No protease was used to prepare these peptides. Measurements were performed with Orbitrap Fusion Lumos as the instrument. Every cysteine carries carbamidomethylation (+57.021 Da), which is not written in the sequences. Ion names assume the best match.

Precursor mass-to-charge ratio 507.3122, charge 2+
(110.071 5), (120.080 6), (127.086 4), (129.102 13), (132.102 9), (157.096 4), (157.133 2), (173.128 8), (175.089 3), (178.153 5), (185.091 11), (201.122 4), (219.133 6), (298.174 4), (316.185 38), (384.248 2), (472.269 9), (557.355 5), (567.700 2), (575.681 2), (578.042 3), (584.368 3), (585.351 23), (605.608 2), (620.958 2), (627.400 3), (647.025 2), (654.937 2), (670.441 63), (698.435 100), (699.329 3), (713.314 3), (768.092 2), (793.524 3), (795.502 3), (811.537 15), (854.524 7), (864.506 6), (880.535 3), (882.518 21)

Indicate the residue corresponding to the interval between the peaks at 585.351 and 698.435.
A residue mass of 113.084, that of leucine or isoleucine (L/I), matches the observed gap of 113.084.

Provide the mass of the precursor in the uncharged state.
A neutral mass of 1012.610 Da follows from (m/z − 1.00728) × 2.

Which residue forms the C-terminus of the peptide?
Leucine or isoleucine, symbol L/I.

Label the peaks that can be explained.
132.102: y1 +L
219.133: y2 +S
316.185: y3 +P
811.537: y7
472.269: b4
585.351: b5 +L
698.435: b6 +I
882.518: b8 +PS
201.122: y2-H2O
298.174: y3-H2O
793.524: y7-H2O
864.506: b8-H2O
175.089: a2
557.355: a5
670.441: a6
854.524: a8
157.096: int(PS-CO)
185.091: int(PS)

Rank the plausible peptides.
AMLRLIPSL
Certainty: 99%

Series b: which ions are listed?
b4, b5, b6 and b8.

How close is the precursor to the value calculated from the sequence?
The error is -0.5 ppm relative to the theoretical m/z of 507.3124.

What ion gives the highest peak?
The peak at m/z 698.435 is assigned to b6, which represents the first 6 residues (AMLRLI), charge 1+.